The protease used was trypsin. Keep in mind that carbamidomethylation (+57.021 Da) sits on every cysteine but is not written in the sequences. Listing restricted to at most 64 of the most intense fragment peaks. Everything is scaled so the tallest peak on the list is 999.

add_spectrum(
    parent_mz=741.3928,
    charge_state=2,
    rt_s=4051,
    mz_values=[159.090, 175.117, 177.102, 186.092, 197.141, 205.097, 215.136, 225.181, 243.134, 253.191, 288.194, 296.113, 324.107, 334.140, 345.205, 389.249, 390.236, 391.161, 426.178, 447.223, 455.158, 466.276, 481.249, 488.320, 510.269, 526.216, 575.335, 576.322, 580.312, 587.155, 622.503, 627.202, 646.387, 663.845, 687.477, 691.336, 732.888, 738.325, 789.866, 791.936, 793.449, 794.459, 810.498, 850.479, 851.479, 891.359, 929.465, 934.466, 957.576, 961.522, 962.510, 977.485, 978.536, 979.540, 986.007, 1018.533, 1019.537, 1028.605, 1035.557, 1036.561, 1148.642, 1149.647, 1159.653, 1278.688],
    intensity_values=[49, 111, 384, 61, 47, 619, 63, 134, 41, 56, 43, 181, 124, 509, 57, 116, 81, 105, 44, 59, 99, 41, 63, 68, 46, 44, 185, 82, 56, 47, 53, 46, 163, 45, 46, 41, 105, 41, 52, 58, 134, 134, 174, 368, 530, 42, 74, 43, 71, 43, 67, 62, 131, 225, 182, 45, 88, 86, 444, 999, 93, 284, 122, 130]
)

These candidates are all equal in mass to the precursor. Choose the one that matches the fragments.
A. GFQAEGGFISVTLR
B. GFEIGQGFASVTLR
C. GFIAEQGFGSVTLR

Option B. Per candidate, the matched b and y ions number 5 for A, 12 for B and 4 for C.

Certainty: 99%
Fragment ions:
b(2) 205.097
b(3) 334.140
y(10) 1035.557
a(2) 177.102
y(8) 850.479
y(6) 646.387
y(7) isotope 794.459
y(7) 793.449
y(9) 978.536
y(3) 389.249
y(1) 175.117
y(11) 1148.642
y(4) 488.320
b(4) 447.223
y(10)-NH3 1018.533